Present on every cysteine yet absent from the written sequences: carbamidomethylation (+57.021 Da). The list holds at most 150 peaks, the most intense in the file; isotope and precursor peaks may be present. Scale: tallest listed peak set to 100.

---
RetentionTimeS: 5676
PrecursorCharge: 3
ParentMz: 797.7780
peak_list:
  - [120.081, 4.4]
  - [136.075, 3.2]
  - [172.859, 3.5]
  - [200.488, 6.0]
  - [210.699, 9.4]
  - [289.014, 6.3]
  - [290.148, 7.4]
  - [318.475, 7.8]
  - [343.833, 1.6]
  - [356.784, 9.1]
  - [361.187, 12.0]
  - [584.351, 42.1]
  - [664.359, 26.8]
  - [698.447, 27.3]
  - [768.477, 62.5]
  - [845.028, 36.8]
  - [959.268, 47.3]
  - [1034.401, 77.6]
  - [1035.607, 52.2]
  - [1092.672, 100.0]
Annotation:
mz,ion
584.351,y6
768.477,y8
1092.672,y12
290.148,b3
361.187,b4
120.081,immonium F
ID: AFAAVGVDPAIMGVGPAVAIPAAVAR
Estimated confidence: 60%
Observed mass: 2390.312 Da

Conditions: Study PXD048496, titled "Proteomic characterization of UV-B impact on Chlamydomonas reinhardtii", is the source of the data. The sample was sourced from Chlamydomonas reinhardtii. Sample details: material: cells, membrane-enriched pellet; treatment: UV-B; time: 16 h; medium: High Salt Medium. The peptides come from proteins digested with trypsin. Tandem mass spectra were obtained on Q Exactive HF.